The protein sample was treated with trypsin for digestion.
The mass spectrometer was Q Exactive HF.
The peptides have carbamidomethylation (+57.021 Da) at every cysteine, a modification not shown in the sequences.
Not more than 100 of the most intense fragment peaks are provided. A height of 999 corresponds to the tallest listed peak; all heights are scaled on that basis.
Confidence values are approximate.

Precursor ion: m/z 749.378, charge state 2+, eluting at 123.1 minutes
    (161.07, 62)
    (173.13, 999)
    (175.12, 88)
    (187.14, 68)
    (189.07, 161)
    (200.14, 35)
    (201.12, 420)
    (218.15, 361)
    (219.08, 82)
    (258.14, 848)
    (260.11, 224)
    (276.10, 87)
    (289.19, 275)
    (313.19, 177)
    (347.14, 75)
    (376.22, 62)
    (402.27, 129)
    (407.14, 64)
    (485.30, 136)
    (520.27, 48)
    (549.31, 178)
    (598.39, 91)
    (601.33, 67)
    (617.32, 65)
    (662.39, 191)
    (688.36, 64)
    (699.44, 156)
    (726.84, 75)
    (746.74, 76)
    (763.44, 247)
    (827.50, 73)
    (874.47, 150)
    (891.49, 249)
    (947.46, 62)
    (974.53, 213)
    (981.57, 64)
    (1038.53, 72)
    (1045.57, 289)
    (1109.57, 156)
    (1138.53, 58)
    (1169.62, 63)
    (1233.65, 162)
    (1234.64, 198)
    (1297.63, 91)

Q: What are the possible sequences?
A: SIGMAM[Oxidation]QTLM[Oxidation]LAAK
Match confidence: 99%

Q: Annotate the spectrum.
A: 161.07 -> int GM-CO, 173.13 -> a2, 189.07 -> int GM, 200.14 -> y2-H2O, 201.12 -> b2, 218.15 -> y2, 219.08 -> int AM[Oxidation], 258.14 -> b3, 260.11 -> int GMA, 276.10 -> int M[Oxidation]Q, 289.19 -> y3, 347.14 -> int AM[Oxidation]Q, 402.27 -> y4, 407.14 -> int GMAM[Oxidation], 485.30 -> y5-CH4SO, 549.31 -> y5, 598.39 -> y6-CH4SO, 662.39 -> y6, 699.44 -> y7-CH4SO, 763.44 -> y7, 827.50 -> y8-CH4SO, 874.47 -> y8-NH3, 891.49 -> y8, 974.53 -> y9-CH4SO, 1038.53 -> y9, 1045.57 -> y10-CH4SO, 1109.57 -> y10, 1297.63 -> y12

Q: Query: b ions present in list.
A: b2 and b3.

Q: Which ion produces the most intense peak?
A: m/z 173.13, ion a2, the first 2 residues (SI), charge 1+, minus CO.

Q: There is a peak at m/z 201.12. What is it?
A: The peak at m/z 201.12 comes from b2, that is, the first 2 residues (SI), charge 1+.

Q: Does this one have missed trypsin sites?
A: None present.